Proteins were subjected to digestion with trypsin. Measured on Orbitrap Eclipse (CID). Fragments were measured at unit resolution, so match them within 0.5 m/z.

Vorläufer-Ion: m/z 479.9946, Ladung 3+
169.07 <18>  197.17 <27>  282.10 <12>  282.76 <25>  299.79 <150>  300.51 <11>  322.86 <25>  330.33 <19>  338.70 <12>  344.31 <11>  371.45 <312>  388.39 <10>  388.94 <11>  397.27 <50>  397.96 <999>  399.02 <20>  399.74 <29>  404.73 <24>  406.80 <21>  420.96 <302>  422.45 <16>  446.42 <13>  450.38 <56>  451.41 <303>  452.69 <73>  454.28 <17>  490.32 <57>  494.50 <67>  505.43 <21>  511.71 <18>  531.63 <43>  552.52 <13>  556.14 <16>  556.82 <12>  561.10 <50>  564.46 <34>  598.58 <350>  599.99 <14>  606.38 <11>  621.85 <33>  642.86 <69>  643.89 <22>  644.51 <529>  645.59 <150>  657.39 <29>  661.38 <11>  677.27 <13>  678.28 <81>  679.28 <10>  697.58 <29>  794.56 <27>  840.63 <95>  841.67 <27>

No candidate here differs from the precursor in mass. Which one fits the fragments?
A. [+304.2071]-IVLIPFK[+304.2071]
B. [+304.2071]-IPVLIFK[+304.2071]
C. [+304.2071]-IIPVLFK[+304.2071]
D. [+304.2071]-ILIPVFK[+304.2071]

Choose D, [+304.2071]-ILIPVFK[+304.2071]. The b and y ion matches total 5 for A, 4 for B, 6 for C and 10 for D.

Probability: 99%
Peak labels: y4^2+ = 397.96 | b3 = 644.51 | y2 = 598.58 | b4^2+ = 371.45 | y1 = 451.41 | b5^2+ = 420.96 | y2^2+ = 299.79 | b3 iso1 = 645.59 | b5 = 840.63 | b6^2+ = 494.50 | y3 = 697.58 | b5 iso1 = 841.67 | y4 = 794.56